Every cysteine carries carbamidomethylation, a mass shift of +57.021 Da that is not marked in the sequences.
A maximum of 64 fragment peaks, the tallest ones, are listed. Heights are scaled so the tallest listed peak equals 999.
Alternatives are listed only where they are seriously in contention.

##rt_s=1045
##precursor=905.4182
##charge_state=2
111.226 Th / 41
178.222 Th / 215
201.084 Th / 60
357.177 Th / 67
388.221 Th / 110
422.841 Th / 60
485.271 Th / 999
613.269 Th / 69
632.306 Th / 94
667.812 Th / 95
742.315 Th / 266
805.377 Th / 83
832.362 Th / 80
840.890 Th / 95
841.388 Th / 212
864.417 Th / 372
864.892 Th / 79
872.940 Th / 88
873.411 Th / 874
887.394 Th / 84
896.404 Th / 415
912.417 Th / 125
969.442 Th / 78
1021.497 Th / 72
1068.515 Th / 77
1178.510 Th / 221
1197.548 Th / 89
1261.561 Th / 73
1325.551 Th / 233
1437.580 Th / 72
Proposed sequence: EAFQHEVAHEM(ox)PPGSK 99%
Elemental formula: C78H116N22O26S | Precursor mass error: +3.7 ppm | Matched intensity: 79% | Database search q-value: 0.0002 | Precursor neutral mass: 1808.822 Da | Order taken from the database: F3-Q4, H9-E10, P13-S15
Annotated peaks: y4 at 388.221 | y5 at 485.271 | y6 at 632.306 | y9 at 969.442 | y10 at 1068.515 | y11 at 1197.548 | y12(2+) at 667.812 | y14(2+) at 805.377 | y15(2+) at 840.890 | b2 at 201.084 | b5 at 613.269 | b6 at 742.315 | b7 at 841.388 | b8 at 912.417 | b10 at 1178.510 | b11 at 1325.551 | b15(2+) at 832.362 | b11-64 at 1261.561 | precursor-64(2+) at 873.411 | precursor-18(2+) at 896.404

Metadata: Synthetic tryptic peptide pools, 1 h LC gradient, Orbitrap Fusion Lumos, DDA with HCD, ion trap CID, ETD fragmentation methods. Recorded for this sample: run type: standard; material: synthetic tryptic peptide pool. Fragmentation was carried out by HCD. The sample consists of synthetic peptides.